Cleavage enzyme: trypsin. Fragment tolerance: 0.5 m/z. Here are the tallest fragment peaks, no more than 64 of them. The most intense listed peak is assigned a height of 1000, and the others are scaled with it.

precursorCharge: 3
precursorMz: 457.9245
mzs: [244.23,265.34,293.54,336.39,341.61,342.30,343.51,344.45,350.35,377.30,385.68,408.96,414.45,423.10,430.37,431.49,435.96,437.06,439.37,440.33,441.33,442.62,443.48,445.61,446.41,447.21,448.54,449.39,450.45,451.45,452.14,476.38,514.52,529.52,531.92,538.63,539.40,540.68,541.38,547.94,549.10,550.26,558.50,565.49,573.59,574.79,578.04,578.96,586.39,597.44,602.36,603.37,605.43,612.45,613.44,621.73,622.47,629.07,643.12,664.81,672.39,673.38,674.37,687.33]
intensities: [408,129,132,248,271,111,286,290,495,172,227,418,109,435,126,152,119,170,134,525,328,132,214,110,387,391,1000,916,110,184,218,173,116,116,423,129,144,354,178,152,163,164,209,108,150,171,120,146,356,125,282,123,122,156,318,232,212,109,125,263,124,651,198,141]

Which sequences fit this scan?
SKGANQLADIVQK
Probability correct: 0.99
Close rivals: none found

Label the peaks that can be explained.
{"b7(2+)": 350.35, "b9(2+)": 443.48, "y11(2+)": 578.96, "b6": 586.39, "y5": 602.36, "y5 13C": 603.37, "b12(2+)": 613.44, "y12(2+)": 643.12, "y6": 673.38, "y6 13C": 674.37}

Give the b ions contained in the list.
b6, b7, b9 and b12.

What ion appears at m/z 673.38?
The annotation at m/z 673.38 is y6, which stands for the last 6 residues (ADIVQK), charge 1+.

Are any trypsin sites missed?
Missed cleavage count: 1; located after K2.

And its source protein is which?
Non-neuronal cytoplasmic intermediate filament protein (CGI_10010873, K1PBC0), residues 438 to 450 (not unique: other genes encoding it, 7).